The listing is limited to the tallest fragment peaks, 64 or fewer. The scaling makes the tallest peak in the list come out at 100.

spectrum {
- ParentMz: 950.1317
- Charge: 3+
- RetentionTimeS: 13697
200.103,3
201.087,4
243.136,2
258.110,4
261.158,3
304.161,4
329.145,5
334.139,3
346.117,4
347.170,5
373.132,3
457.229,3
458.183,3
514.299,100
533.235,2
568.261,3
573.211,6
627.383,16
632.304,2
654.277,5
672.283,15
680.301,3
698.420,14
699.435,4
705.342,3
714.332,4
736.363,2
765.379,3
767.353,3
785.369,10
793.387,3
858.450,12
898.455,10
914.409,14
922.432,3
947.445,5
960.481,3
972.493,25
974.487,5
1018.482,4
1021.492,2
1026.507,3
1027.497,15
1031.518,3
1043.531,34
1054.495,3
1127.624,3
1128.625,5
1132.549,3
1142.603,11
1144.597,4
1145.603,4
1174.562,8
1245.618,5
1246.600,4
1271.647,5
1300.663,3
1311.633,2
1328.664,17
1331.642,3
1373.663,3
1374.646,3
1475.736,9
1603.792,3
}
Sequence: AEQEDVIELFAQFGEVANC[Carbamidomethyl]ALPLER - 99%
Cleavages seen: 20 of 24
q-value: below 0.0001
Measured neutral mass: 2847.373 Da
Annotated peaks: internal AQ (200.103) | b2 (201.087) | internal IE (243.136) | internal EQ (258.110) | internal LF (261.158) | y2 (304.161) | b3 (329.145) | internal FGE (334.139) | internal ANC[Carbamidomethyl] (346.117) | internal FAQ (347.170) | internal QED (373.132) | internal EDVI (457.229) | y4 (514.299) | b5 (573.211) | y5 (627.383) | b6-H2O (654.277) | b6 (672.283) | y6 (698.420) | b7-H2O (767.353) | b7 (785.369) | y14-H2O++ (793.387) | y7 (858.450) | b8 (914.409) | y8 (972.493) | y9-NH3 (1026.507) | b9 (1027.497) | y9 (1043.531) | y10 (1142.603) | b10 (1174.562) | y11 (1271.647) | y12-NH3 (1311.633) | y12 (1328.664) | b12 (1373.663) | y13 (1475.736) | y14 (1603.792)

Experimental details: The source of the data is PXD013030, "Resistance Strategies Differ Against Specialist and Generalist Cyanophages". Conditions of this sample: organism: Synechococcus; treatment: cyanophage infection. Cleaved with trypsin. Instrument: Q Exactive; fragmentation: HCD.